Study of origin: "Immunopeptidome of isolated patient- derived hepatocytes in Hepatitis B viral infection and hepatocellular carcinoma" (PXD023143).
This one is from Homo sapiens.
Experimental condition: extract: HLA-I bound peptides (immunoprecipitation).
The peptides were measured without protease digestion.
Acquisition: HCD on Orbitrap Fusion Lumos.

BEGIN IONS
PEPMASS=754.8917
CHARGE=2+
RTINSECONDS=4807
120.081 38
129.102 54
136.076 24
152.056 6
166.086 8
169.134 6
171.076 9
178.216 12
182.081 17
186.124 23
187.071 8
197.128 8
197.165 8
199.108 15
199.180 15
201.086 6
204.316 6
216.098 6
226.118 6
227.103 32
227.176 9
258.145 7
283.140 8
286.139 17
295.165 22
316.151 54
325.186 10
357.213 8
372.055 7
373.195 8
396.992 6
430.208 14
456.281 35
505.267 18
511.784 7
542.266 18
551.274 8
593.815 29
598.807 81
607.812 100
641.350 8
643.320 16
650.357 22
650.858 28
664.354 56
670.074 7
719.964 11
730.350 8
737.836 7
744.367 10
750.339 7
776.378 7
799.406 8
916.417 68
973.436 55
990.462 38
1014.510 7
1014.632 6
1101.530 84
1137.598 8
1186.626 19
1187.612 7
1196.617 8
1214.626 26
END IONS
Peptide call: [Gln->pyro-Glu]-QLFDRTGDGKILY, probability 99%
Modified residues: cyclisation to pyroglutamate on the N-terminus
Elemental formula: C69H105N17O21
Calculated monoisotopic mass: 1507.7671 Da
Bond coverage: 9 of 12
Protein: Myosin light polypeptide 6 (MYL6, P60660)
Residues: 17-29
Order not fixed by the main ion series: Q1-F3, G7-D8
Peak labels: 120.081 (imm(F)); 136.076 (imm(Y)); 182.081 (y1); 186.124 (internal-GK); 197.128 (a2); 199.180 (internal-IL-CO); 227.176 (internal-IL); 295.165 (y2); 430.208 (internal-DRTG); 511.784 (y9 2+); 542.266 (b10-H2O 2+); 551.274 (b10 2+); 598.807 (b11-H2O 2+); 607.812 (b11 2+); 643.320 (b5); 664.354 (b12 2+); 744.367 (b6); 916.417 (b8); 973.436 (b9); 1101.530 (b10); 1137.598 (y10); 1186.626 (a11); 1196.617 (b11-H2O); 1214.626 (b11)